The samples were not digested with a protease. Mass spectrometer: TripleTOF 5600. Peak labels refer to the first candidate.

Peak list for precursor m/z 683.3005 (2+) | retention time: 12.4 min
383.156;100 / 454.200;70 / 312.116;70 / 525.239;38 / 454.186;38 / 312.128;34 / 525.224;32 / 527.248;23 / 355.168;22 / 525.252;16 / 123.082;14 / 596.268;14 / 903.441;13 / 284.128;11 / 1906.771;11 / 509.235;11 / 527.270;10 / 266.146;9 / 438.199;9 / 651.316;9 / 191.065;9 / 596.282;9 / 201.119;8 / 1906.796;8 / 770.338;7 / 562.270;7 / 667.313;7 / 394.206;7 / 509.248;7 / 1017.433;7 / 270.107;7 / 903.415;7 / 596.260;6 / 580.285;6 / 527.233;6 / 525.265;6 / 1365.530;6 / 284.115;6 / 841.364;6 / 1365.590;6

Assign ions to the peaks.
* 191.065 = y2
* 270.107 = int(DGP)
* 284.128 = a3
* 312.116 = b3
* 383.156 = b4
* 454.200 = b5
* 509.235 = y6-H2O
* 525.224 = b6
* 527.248 = y6
* 596.268 = b7
* 667.313 = b8
* 770.338 = y9
* 841.364 = y10
* 1365.590 = parent

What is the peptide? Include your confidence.
[Gln->pyro-Glu]-QEAAAAAADGPPAADG
Estimated probability: 99%

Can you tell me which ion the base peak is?
The ion observed at m/z 383.156 is b4. It represents the first 4 residues (QEAA), charge 1+.